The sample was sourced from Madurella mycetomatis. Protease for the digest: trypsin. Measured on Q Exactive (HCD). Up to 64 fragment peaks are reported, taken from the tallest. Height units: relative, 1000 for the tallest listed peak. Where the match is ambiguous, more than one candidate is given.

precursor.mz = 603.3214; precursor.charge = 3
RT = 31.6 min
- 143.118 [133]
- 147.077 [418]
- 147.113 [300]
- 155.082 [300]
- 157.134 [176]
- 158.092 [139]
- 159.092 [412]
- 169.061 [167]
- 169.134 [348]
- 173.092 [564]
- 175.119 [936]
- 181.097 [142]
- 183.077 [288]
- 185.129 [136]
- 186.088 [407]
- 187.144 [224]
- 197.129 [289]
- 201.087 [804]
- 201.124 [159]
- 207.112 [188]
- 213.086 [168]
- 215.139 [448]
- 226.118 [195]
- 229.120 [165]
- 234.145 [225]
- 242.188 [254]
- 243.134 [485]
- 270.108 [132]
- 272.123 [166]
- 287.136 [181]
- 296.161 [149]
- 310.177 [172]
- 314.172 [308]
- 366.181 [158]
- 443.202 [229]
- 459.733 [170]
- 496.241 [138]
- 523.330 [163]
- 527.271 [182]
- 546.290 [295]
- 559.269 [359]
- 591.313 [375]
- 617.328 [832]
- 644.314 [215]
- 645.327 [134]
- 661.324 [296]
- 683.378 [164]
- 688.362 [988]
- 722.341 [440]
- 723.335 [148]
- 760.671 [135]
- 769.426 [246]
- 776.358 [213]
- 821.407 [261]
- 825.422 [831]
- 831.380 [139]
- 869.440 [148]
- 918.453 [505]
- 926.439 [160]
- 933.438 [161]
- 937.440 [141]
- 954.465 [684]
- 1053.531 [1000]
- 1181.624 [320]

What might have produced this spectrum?
EALEALKVEHAAEIER 99%

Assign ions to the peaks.
y1 at 175.119, y4 at 546.290, y5 at 617.328, y6 at 688.362, y7 at 825.422, y8 at 954.465, y9 at 1053.531, y9^2 at 527.271, y10 at 1181.624, y10^2 at 591.313, y12^2 at 683.378, b2 at 201.087, b3 at 314.172, y1-NH3 at 158.092, y2-NH3 at 287.136, y8-NH3 at 937.440, b2-H2O at 183.077, b3-H2O at 296.161, b5-H2O at 496.241, a2 at 173.092, int AL-CO at 157.134, int AL at 185.129, int VE-CO at 201.124, int LE-CO at 215.139, int VE at 229.120, int LK at 242.188, int LE at 243.134, int AAE at 272.123

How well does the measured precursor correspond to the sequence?
Against the calculated m/z of 603.3231, the error is -2.9 ppm.

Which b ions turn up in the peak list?
b2 and b3.